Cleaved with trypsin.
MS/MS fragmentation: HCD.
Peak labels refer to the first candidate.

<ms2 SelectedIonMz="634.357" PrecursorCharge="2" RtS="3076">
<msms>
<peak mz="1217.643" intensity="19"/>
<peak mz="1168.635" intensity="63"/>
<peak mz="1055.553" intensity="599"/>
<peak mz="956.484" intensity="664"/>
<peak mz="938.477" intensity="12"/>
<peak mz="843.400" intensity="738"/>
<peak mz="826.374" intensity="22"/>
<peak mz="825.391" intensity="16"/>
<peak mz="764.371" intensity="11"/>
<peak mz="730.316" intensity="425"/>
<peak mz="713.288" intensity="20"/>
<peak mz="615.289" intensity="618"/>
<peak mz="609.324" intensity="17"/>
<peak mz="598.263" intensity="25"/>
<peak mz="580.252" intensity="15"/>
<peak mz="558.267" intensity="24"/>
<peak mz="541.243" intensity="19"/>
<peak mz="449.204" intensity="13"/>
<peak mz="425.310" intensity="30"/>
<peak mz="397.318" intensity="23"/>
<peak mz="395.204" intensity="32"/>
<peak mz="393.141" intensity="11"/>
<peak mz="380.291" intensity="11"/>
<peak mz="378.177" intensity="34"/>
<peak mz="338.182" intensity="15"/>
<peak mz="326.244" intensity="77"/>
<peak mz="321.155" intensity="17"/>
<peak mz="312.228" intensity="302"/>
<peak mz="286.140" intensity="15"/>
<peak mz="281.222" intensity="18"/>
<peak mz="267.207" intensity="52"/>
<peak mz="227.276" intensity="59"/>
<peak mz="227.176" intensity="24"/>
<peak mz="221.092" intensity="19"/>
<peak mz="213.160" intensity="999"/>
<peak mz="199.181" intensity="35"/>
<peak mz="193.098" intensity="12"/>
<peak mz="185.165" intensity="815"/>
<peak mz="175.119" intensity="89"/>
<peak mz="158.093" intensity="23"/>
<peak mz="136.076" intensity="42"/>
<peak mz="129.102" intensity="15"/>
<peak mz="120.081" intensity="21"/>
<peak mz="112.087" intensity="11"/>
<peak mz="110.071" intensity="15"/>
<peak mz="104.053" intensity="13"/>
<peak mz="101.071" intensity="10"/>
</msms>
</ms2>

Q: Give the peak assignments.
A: 175.119: y1 | 338.182: y2 | 395.204: y3 | 558.267: y4 | 615.289: y5 | 730.316: y6 | 843.400: y7 | 956.484: y8 | 1055.553: y9 | 1168.635: y10 | 213.160: b2 | 312.228: b3 | 425.310: b4 | 158.093: y1-NH3 | 321.155: y2-NH3 | 378.177: y3-NH3 | 541.243: y4-NH3 | 598.263: y5-NH3 | 713.288: y6-NH3 | 825.391: y7-H2O | 826.374: y7-NH3 | 938.477: y8-H2O | 185.165: a2 | 397.318: a4 | 193.098: int. GY-CO | 199.181: int. IL-CO | 221.092: int. GY | 227.176: int. IL | 286.140: int. LDG | 326.244: int. LVI | 393.141: int. DGYG | 449.204: int. LDGY | 112.087: immonium R-NH3 | 136.076: immonium Y

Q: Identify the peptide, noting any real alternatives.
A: VLVILDGYGYR
ID confidence: confident

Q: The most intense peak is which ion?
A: Identity of m/z 213.160: b2 - the first 2 residues (VL), charge 1+.